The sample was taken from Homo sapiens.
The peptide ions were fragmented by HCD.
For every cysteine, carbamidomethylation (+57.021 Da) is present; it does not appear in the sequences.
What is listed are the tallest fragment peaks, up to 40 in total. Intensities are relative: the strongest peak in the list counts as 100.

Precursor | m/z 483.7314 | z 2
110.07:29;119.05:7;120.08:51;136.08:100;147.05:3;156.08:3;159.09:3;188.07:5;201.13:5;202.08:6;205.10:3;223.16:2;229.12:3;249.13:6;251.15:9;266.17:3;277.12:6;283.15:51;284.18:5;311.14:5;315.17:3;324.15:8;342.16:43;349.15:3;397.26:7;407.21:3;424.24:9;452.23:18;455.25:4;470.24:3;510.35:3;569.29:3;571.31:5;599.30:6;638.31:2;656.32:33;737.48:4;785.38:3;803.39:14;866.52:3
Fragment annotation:
- immonium Y, 136.08
- immonium F, 120.08
- a2, 283.15
- y2, 342.16
- y5, 656.32
- immonium H, 110.07
- int. SNIH, 452.23
- y6, 803.39
- int. IH, 251.15
- y2-H2O, 324.15
- int. SN, 202.08
- b2, 311.14
- y3, 455.25
- y6-H2O, 785.38
- y1, 205.10
- y4, 569.29
- int. SNI, 315.17
- immonium W, 159.09
- int. FSN, 349.15
- y5-H2O, 638.31
- int. IH-CO, 223.16
Best match: YFSNIHW
Match probability: 0.99
Not ruled out: none
Elemental formula: C48H59N11O11; Bond coverage: 6 of 6; Source protein: Urokinase-type plasminogen activator (PLAU, P00749); Protein positions: 44-50; Protein's organism: Homo sapiens; Precursor neutral mass: 965.448 Da; Residues the ladder does not order: none